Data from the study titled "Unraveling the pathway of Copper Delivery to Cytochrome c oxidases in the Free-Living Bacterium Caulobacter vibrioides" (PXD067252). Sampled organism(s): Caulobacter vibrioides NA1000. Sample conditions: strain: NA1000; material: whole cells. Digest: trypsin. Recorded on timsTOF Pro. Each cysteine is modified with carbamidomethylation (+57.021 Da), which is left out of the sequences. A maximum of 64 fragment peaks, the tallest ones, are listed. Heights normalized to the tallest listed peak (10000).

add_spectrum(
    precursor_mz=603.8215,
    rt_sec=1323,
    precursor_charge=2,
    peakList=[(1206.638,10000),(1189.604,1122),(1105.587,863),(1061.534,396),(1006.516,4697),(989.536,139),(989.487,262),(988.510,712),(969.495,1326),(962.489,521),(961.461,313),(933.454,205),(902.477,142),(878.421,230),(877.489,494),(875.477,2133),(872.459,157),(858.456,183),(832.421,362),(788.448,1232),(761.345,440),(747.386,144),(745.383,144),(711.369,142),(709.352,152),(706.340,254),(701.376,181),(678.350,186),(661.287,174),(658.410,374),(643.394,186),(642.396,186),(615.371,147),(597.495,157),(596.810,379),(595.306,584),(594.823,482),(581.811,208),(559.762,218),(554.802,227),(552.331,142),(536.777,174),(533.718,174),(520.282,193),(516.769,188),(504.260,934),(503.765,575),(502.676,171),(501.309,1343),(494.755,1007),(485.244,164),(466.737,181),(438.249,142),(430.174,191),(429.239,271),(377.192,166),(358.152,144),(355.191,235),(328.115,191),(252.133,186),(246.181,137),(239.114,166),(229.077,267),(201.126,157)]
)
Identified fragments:
y2 +VK 246.181
y5 +PGT 501.309
y7 +MR 788.448
y8 +S 875.477
y8++ 438.249
y9 +M 1006.516
y9++ 503.765
y10 +V 1105.587
b2 +TV 201.126
b6 706.340
b9 +PGT 961.461
y8-NH3 858.456
y8-H2O++ 429.239
y9-H2O 988.510
y9-NH3 989.487
y9-H2O++ 494.755
precursor-H2O++ 594.823
precursor-NH3++ 595.306
precursor 1206.638
Best candidate: TVMSMRPGTVK (99%)
PTMs: none; Precursor error: +2.0 ppm; Explained intensity: 67%; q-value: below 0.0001; Protein: 3-polyprenyl-4-hydroxybenzoate decarboxylase (CCNA_00315, A0A0H3C3A6); Position in protein: 123-133; Taxon: Caulobacter vibrioides; Order not fixed by the main ion series: M5-R6, P7-T9, V10-K11